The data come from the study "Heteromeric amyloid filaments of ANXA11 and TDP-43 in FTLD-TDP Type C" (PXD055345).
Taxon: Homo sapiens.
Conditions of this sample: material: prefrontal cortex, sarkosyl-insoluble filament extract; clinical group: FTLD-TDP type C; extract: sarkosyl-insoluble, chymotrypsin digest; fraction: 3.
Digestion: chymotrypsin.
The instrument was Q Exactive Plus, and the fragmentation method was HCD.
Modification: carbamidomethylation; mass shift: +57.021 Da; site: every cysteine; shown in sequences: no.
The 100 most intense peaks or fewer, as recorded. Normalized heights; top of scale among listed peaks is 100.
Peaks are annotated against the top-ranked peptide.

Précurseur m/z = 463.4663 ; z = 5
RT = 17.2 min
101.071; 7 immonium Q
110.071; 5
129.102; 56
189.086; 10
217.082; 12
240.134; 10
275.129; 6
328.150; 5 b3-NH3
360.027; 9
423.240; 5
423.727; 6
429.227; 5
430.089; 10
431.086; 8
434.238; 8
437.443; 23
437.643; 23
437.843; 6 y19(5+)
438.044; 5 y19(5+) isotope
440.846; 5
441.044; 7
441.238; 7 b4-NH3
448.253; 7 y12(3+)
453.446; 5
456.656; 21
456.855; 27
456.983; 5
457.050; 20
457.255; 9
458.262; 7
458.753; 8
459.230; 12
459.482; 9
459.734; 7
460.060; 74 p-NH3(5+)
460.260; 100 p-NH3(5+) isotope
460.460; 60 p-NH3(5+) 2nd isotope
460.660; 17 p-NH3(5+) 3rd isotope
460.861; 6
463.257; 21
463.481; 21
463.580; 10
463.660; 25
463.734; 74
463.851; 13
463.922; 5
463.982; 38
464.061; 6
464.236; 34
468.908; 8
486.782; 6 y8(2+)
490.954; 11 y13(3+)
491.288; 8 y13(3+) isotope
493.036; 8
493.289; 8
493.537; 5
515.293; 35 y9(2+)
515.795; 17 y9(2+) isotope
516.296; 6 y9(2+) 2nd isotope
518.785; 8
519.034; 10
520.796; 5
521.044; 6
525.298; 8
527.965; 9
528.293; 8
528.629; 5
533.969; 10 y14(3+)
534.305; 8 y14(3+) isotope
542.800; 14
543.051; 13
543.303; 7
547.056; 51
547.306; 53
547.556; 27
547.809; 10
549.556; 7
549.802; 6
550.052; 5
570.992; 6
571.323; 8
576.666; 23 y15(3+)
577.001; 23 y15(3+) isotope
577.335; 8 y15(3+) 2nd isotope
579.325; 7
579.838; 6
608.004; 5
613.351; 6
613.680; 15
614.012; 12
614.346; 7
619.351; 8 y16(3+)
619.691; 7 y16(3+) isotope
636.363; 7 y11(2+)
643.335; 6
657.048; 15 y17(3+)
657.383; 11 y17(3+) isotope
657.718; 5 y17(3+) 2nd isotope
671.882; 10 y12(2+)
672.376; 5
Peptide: KSEIQKEKANKGQSRAIERL, probability 99%
Modified residues: none
Molecular formula: C97H173N33O32
Mass error: +1.2 ppm
Share of listed intensity explained: 35%
Source protein: Active breakpoint cluster region-related protein (ABR, Q12979)
Location: 388-407
Neutral mass: 2312.295 Da
Residues whose order the peaks leave open: S2-E3, N10-K11, Q13-L20